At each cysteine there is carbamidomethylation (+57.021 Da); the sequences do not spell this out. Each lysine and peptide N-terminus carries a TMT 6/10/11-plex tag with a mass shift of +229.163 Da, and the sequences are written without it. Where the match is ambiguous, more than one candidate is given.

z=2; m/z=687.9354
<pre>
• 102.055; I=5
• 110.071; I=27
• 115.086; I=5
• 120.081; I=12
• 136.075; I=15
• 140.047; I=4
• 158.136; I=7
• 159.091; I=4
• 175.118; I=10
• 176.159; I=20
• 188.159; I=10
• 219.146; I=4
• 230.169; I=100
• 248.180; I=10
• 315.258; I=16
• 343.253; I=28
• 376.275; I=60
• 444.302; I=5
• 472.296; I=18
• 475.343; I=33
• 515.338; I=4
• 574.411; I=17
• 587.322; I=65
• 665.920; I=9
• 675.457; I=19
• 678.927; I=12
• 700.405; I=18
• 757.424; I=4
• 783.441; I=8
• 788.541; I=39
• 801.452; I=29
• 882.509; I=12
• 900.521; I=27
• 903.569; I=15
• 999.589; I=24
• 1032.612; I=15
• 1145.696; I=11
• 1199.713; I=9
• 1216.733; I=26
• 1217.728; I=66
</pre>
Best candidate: LEDLTVVK [near certain, 99%]
Formula: C57[13C]8H113N11[15N]2O18
Explained intensity: 69%
Bond coverage: 7 of 7
From protein: cGMP-dependent protein kinase (NEMVEDRAFT_v1g244400, A7SCZ7)
Residues: 349-356
Protein's organism: Nematostella vectensis
Matched peaks:
imm(E) 102.055
whole tag 230.169
a1 315.258
b1 343.253
y1 376.275
a2 444.302
b2 472.296
y2 475.343
y3 574.411
b3 587.322
y4 675.457
prec-H2O 2+ 678.927
b4 700.405
b5-H2O 783.441
y5 788.541
b5 801.452
b6-H2O 882.509
b6 900.521
y6 903.569
b7 999.589
y7 1032.612

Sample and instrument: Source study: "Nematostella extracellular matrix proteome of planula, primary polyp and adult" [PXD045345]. The sample was taken from Nematostella vectensis. Conditions of this sample: material: decellularized mesoglea (extracellular matrix). For digestion, trypsin was used. Acquisition was done on Q Exactive.